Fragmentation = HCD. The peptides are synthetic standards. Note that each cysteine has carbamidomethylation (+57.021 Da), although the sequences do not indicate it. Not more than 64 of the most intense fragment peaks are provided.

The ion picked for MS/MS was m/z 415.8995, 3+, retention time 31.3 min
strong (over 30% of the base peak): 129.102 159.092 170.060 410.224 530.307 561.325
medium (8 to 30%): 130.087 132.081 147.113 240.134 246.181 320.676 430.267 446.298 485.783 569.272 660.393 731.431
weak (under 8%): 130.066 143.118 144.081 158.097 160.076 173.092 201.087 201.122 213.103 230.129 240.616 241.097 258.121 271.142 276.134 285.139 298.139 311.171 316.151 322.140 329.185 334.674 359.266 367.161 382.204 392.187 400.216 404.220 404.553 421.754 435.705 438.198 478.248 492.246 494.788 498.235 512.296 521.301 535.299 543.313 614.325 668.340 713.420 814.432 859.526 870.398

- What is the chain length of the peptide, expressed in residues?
  11 residues long.

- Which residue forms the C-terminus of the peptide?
  Lysine, symbol K.

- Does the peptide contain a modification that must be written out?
  None.

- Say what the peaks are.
  147.113 [y1], 246.181 [y2], 359.266 [y3], 446.298 [y4], 561.325 [y5], 660.393 [y6], 731.431 [y7], 859.526 [y8], 430.267 [y8²⁺], 494.788 [y9²⁺], 530.307 [y10²⁺], 258.121 [b2], 129.102 [y1-H2O], 130.087 [y1-NH3], 543.313 [y5-H2O], 713.420 [y7-H2O], 421.754 [y8-NH3²⁺], 485.783 [y9-H2O²⁺], 521.301 [y10-H2O²⁺], 498.235 [b4-NH3], 569.272 [b5-NH3], 285.139 [b5-NH3²⁺], 668.340 [b6-NH3], 334.674 [b6-NH3²⁺], 392.187 [b7-NH3²⁺], 870.398 [b8-NH3], 435.705 [b8-NH3²⁺], 492.246 [b9-NH3²⁺], 230.129 [a2], 410.224 [prec-NH3³⁺], 173.092 [int AE-CO], 201.087 [int AE], 201.122 [int SL], 298.139 [int DSL-H2O], 316.151 [int DSL], 159.092 [W immonium]

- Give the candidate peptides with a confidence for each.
  WAEKAVDSLVK (secure, 99%)

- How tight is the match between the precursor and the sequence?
  The theoretical value, m/z 415.8994, yields a relative error of +0.1 ppm.

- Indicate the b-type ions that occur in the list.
  b2.